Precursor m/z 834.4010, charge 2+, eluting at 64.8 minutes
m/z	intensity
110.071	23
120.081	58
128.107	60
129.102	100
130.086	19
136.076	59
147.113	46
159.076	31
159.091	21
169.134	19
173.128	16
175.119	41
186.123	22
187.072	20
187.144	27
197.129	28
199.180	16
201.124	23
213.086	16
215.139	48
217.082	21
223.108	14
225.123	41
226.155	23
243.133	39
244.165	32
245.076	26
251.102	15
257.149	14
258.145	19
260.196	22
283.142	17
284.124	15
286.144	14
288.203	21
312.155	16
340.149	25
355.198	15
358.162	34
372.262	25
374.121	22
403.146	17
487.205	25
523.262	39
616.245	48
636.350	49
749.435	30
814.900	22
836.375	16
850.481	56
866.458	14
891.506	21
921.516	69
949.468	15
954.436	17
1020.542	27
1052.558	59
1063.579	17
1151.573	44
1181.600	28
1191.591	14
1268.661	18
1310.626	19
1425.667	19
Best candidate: [+42.0106]-LSDEEMATILSFNR
Confidence: 85%
Next best: none of these (15%)
Modifications: acetylation on the N-terminus; Elemental formula: C71H114N18O26S; Calculated mass: 1666.7872 Da; Share of listed intensity explained: 48%; Observed mass: 1666.787 Da
Fragment annotation:
120.081,imm. F
128.107,a1
173.128,int(LS-CO)
175.119,y1
201.124,int(LS)
215.139,a2
217.082,int(DE-CO)
225.123,b2-H2O
243.133,b2
245.076,int(DE)
340.149,b3-H2O
358.162,b3
374.121,int(DEE)
487.205,b4
523.262,y4
616.245,b5
636.350,y5
749.435,y6
850.481,y7
921.516,y8
1052.558,y9
1181.600,y10
1310.626,y11
1425.667,y12

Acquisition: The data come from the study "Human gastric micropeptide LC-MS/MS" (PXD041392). Source species: Homo sapiens. Conditions of this sample: extract: 3-10 kDa ultrafiltration fraction. Digestion: trypsin. Instrument: Orbitrap Fusion Lumos; fragmentation: HCD.